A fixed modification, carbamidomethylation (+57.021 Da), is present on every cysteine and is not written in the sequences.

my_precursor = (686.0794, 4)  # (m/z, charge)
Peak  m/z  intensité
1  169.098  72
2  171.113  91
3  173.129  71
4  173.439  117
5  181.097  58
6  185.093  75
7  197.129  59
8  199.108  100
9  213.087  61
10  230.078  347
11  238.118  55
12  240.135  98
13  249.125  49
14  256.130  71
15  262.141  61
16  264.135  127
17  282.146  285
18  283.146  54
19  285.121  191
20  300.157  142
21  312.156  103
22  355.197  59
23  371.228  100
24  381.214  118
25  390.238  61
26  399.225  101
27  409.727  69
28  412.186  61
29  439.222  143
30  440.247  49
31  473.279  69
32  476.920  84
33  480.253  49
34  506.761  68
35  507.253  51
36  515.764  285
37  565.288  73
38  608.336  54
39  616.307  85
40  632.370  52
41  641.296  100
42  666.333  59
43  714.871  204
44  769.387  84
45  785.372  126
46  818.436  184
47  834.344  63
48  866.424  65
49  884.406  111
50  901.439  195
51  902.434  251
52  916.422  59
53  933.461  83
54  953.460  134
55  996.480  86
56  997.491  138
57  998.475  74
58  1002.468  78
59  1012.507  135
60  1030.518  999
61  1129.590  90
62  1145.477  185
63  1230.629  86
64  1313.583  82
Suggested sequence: GGDMSEEKPVDPAPTTVPDGENKKDK (firm, 99%)
Calculated monoisotopic mass: 2740.2862 Da
Cleavages seen: 14 of 25
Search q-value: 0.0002
Source protein: Thioredoxin-related transmembrane protein 2 (Tmx2, Q9D710)
Stretches of unproven order: G1-D3, M4-K8, P9-D11, P12-A13, N22-K23, D25-K26
Annotation: y9 1030.52, b3 230.08, internal PTT-H2O 282.15, y9^2+ 515.76, y13^2+ 714.87, b11 1145.48, y7 818.44, internal PTT 300.16, y9-H2O 1012.51, y6^2+ 381.21, internal PVD 312.16, internal PTTV 399.23, internal PT 199.11, internal PT-CO 171.11, y10 1129.59, y11 1230.63, y13^3+ 476.92, y8 933.46, b13 1313.58, internal DP-CO 185.09, y10^2+ 565.29, internal PA 169.10, y7^2+ 409.73, y9-H2O^2+ 506.76, b8 834.34, y3 390.24, internal DP 213.09, y2 262.14, internal EKP 355.20, y8-NH3 916.42, internal PV 197.13, y12^2+ 666.33, internal PT-H2O 181.10, y5 632.37, y9-NH3^2+ 507.25

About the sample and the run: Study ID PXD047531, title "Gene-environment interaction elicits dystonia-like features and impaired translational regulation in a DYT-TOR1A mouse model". organism=Mus musculus. The sample: material: cerebral cortex; treatment: naive (no nerve injury); fraction: 5. The enzyme used for digestion was trypsin. The peptide ions were fragmented by HCD; the mass spectrometer was Orbitrap Fusion.